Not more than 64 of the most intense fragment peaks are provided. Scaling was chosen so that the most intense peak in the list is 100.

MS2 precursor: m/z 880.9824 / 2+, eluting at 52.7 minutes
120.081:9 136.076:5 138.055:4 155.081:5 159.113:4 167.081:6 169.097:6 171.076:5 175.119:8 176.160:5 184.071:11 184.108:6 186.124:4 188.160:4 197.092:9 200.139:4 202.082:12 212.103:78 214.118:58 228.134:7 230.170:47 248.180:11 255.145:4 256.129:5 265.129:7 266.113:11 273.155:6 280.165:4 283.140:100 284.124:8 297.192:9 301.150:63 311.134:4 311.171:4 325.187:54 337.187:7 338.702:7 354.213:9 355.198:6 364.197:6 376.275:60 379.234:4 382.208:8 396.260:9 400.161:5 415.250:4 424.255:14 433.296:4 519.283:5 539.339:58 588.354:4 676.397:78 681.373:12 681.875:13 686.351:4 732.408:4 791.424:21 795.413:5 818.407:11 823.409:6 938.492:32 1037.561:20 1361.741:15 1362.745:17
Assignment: VNSVPNIVFDHYK[TMT6plex]
Confidence: 0.99
PTMs: a TMT 6/10/11-plex tag on K13
Formula: C79[13C]4H126N19[15N]O22
Theoretical neutral mass: 1759.9460 Da
Share of listed intensity explained: 82%
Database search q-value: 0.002
Neutral mass: 1759.950 Da
Interpreted peaks: 376.275 -> y1, 539.339 -> y2, 676.397 -> y3, 791.424 -> y4, 938.492 -> y5, 1037.561 -> y6, 519.283 -> y6^2+, 1361.741 -> y9, 681.373 -> y9^2+, 214.118 -> b2, 301.150 -> b3, 197.092 -> b2-NH3, 283.140 -> b3-H2O, 284.124 -> b3-NH3, 382.208 -> b4-H2O, 186.124 -> a2, 273.155 -> a3, 184.071 -> int NS-H2O, 184.108 -> int PN-CO, 200.139 -> int NI-CO, 202.082 -> int NS, 212.103 -> int PN, 228.134 -> int NI, 311.171 -> int VPN, 325.187 -> int PNI, 400.161 -> int FDH, 424.255 -> int VPNI, 686.351 -> int PNIVFD, 120.081 -> imm F, 136.076 -> imm Y, 230.170 -> whole tag, 681.875 -> y9^2+ iso1, 1362.745 -> y9 iso1

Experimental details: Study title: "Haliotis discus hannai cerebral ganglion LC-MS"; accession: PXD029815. Biological source: Haliotis discus hannai. Sample conditions: run type: fraction series; material: cerebral ganglion; time of day: 00:00 (group D) and 12:00 (group L) mixed in TMT set. Peptides were generated by digestion with trypsin. Spectra from LTQ FT, fragmentation method HCD.